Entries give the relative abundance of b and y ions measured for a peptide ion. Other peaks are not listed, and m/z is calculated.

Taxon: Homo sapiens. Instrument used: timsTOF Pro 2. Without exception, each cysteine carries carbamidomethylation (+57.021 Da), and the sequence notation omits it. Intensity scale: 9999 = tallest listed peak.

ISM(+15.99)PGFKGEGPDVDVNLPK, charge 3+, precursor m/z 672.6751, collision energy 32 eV
834.933   9999 [y16 2+]
684.362   8686 [y13 2+]
1053.557   8442 [y10]
510.745   8153 [b10 2+]
570.361   7089 [y5]
498.772   7050 [y9 2+]
343.198   6923 [y6 2+]
908.451   6923 [y17 2+]
1020.482   6557 [b10]
392.732   6064 [y7 2+]
348.159   5288 [b3]
357.250   5288 [y3]
899.483   5288 [y8]
685.388   5082 [y6]
784.456   4711 [y7]
723.832   4548 [b14 2+]
616.784   4221 [b12 2+]
786.407   3935 [y15 2+]
471.293   3564 [y4]
777.396   2336 [b7]
951.967   1188 [y18 2+]
834.418   942 [b8]

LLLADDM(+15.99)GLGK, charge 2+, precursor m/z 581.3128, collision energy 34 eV
636.302   9999 [y6]
822.366   3667 [y8]
521.275   3093 [y5]
227.175   2500 [b2]
374.240   2192 [y4]
935.450   2171 [y9]
1048.534   2069 [y10]
340.259   2029 [b3]
751.329   1660 [y7]
845.407   1394 [b8]

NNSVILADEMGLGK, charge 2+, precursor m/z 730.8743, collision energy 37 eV
933.471   9999 [y9]
528.278   7387 [b5]
820.387   6303 [y8]
229.093   5458 [b2]
634.323   5082 [y6]
505.280   4372 [y5]
712.399   3999 [b7]
641.362   3864 [b6]
749.350   3662 [y7]
1046.555   3628 [y10]
316.125   3254 [b3]
415.194   3117 [b4]
1145.623   2780 [y11]
1232.656   1864 [y12]

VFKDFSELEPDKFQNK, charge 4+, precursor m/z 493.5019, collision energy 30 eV
876.457   9999 [y7]
438.732   7963 [y7 2+]
503.254   7387 [y8 2+]
389.214   6767 [y3]
490.266   6591 [b4]
779.405   6591 [y6]
724.366   5927 [b6]
654.311   5000 [b11 2+]
718.359   5000 [b12 2+]
966.493   3938 [b8]
1005.500   3850 [y8]
536.283   3361 [y4]

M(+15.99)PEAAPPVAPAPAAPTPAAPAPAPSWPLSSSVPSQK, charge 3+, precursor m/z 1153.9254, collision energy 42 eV
868.454   9999 [y17 2+]
988.018   8964 [y20 2+]
784.409   8896 [y15 2+]
608.322   8691 [y11 2+]
880.423   8691 [b9]
809.386   6342 [b8]
1029.557   6342 [y10]
732.389   5449 [y7]
1287.640   4758 [b14]

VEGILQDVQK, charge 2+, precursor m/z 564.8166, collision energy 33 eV
286.140   9999 [b3]
489.267   9999 [y4]
900.515   9589 [y8]
617.325   8857 [y5]
512.308   8627 [b5]
730.409   8539 [y6]
1029.557   8266 [y9]
275.171   8036 [y2]
229.118   6118 [b2]
843.493   6025 [y7]
399.224   4292 [b4]
755.393   3925 [b7]

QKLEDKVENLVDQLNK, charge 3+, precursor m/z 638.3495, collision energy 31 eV
617.325   9999 [y5]
614.314   9872 [b5]
943.521   7260 [y8]
829.478   5034 [y7]
716.394   4714 [y6]
706.375   4013 [b12 2+]

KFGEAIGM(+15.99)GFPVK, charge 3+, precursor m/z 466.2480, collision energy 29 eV
547.324   9999 [y5]
343.234   6186 [y3]
533.272   5322 [b5]
352.192   4855 [b7 2+]
625.816   4604 [b12 2+]
751.381   4389 [y7]
462.235   4101 [b4]
646.356   3921 [b6]
694.359   3850 [y6]
490.302   3418 [y4]
703.377   3056 [b7]
907.434   1295 [b9]